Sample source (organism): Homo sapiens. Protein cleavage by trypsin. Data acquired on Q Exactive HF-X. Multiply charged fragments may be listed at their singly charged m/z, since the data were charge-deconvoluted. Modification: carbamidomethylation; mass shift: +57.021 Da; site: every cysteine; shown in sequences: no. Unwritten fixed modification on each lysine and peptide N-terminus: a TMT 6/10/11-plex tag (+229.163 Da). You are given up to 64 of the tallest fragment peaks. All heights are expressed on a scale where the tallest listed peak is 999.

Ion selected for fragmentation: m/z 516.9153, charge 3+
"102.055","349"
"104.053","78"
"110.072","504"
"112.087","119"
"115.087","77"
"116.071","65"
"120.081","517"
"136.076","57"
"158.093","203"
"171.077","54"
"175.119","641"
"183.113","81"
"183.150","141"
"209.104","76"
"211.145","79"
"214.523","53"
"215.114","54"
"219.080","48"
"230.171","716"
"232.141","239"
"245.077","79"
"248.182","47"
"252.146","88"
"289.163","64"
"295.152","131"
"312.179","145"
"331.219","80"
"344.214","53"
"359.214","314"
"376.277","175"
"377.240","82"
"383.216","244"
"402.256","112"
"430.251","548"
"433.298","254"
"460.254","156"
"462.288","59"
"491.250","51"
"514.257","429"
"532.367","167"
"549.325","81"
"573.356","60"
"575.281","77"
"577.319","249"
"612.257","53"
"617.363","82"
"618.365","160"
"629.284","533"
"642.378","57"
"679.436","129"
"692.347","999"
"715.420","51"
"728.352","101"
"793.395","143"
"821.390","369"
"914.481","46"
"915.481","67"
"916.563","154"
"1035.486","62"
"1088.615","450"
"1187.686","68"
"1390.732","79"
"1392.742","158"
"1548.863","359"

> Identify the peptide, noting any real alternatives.
EAFDEVDMAHR
Probability: 0.99

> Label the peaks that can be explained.
  102.055 imm E
  104.053 imm M
  110.072 imm H
  112.087 imm R-NH3
  120.081 imm F
  158.093 y1-NH3
  175.119 y1
  209.104 int(AH)
  230.171 intact tag
  245.077 int(DE)
  295.152 y2-NH3
  312.179 y2
  331.219 a1
  359.214 b1
  383.216 y3
  402.256 a2
  430.251 b2
  514.257 y4
  549.325 a3
  577.319 b3
  612.257 y5-NH3
  629.284 y5
  692.347 b4
  728.352 y6
  793.395 a5
  821.390 b5
  1035.486 b7

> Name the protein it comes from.
ADP-ribosylhydrolase ARH3 (ADPRS, Q9NX46), residues 93 to 103.